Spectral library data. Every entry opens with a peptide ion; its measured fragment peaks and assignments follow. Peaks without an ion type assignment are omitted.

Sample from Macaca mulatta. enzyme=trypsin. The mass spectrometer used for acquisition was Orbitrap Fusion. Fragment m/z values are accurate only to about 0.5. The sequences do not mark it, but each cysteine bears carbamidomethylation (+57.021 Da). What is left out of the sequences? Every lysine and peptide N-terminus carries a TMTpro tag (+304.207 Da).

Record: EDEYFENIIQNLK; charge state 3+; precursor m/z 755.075
(403.79,4)(y4^2) (451.37,89)(y1) (452.35,13)(y1 iso1) (564.43,29)(y2) (565.37,8)(y2 iso1)
(616.28,17)(b7^2) (661.44,10)(y3-NH3) (672.82,71)(b8^2) (678.47,34)(y3) (679.50,9)(y3 iso1)
(729.42,45)(b9^2) (789.48,18)(y4-NH3) (790.48,4)(y4-NH3 iso1) (806.55,26)(y4) (807.57,7)(y4 iso1)
(841.45,7)(b4) (850.45,21)(b11^2) (902.59,7)(y5-NH3) (907.05,100)(b12^2) (919.66,16)(y5)
(920.57,4)(y5 iso1) (988.53,4)(b5) (1117.55,4)(b6) (1118.50,3)(b6 iso1) (1231.64,5)(b7)
(1232.58,4)(b7 iso1) (1344.68,10)(b8) (1345.66,6)(b8 iso1) (1457.74,8)(b9) (1458.74,5)(b9 iso1)
Match probability: 99%

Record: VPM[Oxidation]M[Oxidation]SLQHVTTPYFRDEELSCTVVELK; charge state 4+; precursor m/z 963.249
(451.34,27)(y1) (564.45,25)(y2) (630.91,9)(b8^2) (648.36,7)(b3) (675.43,7)(y3-H2O)
(680.39,13)(b9^2) (693.48,29)(y3) (694.46,6)(y3 iso1) (792.54,40)(y4) (793.50,11)(y4 iso1)
(947.68,100)(b21-H2O^3) (992.78,9)(y6) (1015.03,11)(y14^2) (1054.04,14)(b15-H2O^2) (1096.62,38)(y15^2)
(1123.65,10)(b7) (1145.19,11)(y16^2) (1149.89,7)(y26^3) (1195.63,6)(y17^2) (1246.23,20)(y18^2)
Match probability: 99%